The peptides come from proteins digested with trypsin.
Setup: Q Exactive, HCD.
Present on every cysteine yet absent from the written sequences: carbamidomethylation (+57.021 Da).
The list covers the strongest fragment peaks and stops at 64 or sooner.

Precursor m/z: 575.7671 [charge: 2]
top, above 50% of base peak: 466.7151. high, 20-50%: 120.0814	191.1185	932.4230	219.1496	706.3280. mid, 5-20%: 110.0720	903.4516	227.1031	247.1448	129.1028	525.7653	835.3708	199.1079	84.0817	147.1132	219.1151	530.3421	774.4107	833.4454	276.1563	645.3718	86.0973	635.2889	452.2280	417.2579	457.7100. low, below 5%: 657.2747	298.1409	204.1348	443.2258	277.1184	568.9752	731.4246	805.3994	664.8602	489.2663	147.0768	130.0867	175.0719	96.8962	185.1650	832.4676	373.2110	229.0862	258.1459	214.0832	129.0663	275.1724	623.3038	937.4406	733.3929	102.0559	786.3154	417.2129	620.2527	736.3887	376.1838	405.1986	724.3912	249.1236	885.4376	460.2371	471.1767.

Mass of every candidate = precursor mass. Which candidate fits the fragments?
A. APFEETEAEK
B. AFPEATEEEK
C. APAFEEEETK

Answer: B
b and y ions matched in the spectrum: 4 for A, 9 for B and 2 for C.

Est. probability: 99%
Fragment assignments:
m/z 147.1132: y1
m/z 276.1563: y2
m/z 405.1986: y3
m/z 635.2889: y5
m/z 706.3280: y6
m/z 835.3708: y7
m/z 932.4230: y8
m/z 466.7151: y8 2+
m/z 219.1151: b2
m/z 129.1028: y1-H2O
m/z 130.0867: y1-NH3
m/z 258.1459: y2-H2O
m/z 457.7100: y8-H2O 2+
m/z 191.1185: a2
m/z 199.1079: PE-CO internal
m/z 227.1031: PE internal
m/z 298.1409: PEA internal
m/z 657.2747: PEATEE internal
m/z 84.0817: immonium K-NH3
m/z 102.0559: immonium E
m/z 120.0814: immonium F